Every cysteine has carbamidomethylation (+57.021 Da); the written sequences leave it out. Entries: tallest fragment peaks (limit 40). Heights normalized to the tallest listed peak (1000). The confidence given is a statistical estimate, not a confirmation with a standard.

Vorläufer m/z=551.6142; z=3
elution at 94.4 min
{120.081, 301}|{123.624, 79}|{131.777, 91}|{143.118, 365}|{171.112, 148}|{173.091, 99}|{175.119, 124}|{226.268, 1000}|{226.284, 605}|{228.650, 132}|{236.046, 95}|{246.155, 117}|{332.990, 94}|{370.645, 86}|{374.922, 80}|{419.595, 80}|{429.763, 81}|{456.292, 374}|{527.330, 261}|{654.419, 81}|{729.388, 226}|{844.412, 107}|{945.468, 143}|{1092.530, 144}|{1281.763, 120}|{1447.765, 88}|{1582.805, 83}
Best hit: GLATAFFTDSDAPLAR
Estimated confidence: confident, 99%
Elemental formula: C74H113N19O24; Calculated mass: 1651.8206 Da; Error: +0.1 ppm; Intensity explained: 49%; Bond coverage: 9 of 15; From protein: RNA helicase (CHLRE_10g427700v5, A0A2K3D9L7); Species: Chlamydomonas reinhardtii; Precursor neutral mass: 1651.821 Da; Order not fixed by the main ion series: G1-L2, A3-F6, S10-D11, P13-L14
Assigned peaks: 456.29 [y4]; 143.12 [a2]; 120.08 [imm. F]; 527.33 [y5]; 729.39 [y7]; 171.11 [b2]; 1092.53 [y10]; 945.47 [y9]; 228.65 [y4^2+]; 175.12 [y1]; 246.16 [y2]; 844.41 [y8]; 173.09 [internal AT]

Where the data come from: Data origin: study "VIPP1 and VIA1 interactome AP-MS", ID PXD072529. Species listed for the study: Synechocystis sp. PCC 6803 and Chlamydomonas reinhardtii. Sample conditions: extract: co-immunoprecipitation eluate, in-gel trypsin digest. Enzyme used for proteolysis: trypsin. The fragmentation method was HCD.